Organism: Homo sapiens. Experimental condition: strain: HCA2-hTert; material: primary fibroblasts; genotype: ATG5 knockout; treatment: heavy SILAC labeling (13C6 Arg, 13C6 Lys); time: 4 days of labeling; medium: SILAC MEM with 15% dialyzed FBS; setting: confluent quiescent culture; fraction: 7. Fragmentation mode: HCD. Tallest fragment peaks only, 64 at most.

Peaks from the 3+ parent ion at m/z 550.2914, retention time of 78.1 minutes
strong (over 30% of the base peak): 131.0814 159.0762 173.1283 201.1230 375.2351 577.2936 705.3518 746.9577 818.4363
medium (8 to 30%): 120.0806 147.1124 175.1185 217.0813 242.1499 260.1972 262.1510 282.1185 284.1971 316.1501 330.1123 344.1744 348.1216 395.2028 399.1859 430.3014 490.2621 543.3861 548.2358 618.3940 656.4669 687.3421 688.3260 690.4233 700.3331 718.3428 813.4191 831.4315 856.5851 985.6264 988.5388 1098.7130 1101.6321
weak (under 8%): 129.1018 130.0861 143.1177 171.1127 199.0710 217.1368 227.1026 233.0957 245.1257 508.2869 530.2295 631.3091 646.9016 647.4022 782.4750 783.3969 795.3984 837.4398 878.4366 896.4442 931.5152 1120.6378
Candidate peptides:
* SLDTMLGLLQSDLSR (almost certain)
Molecular formula: C69H121N19O25S; Mass error: +1.3 ppm; Matched intensity: 65%; Cleavages seen: 12 of 14; Protein: Transforming growth factor beta-1-induced transcript 1 protein (TGFB1I1, O43294); Organism: Homo sapiens
Peak annotations: {"143.1177": "internal LG-CO", "171.1127": "internal LG", "173.1283": "a2", "175.1185": "y1", "199.0710": "internal DT-H2O", "201.1230": "b2", "217.0813": "internal DT", "233.0957": "internal TM", "242.1499": "internal LQ", "245.1257": "y2-NH3", "262.1510": "y2", "284.1971": "internal LGL", "316.1501": "b3", "330.1123": "internal DTM-H2O", "344.1744": "y6-H2O++", "348.1216": "internal DTM", "375.2351": "y3", "399.1859": "b4-H2O", "490.2621": "y4", "530.2295": "b5-H2O", "548.2358": "b5", "577.2936": "y5", "687.3421": "y6-H2O", "688.3260": "y6-NH3", "700.3331": "b7-H2O", "705.3518": "y6", "718.3428": "b7", "813.4191": "b8-H2O", "818.4363": "y7", "831.4315": "b8", "931.5152": "y8", "988.5388": "y9", "1101.6321": "y10"}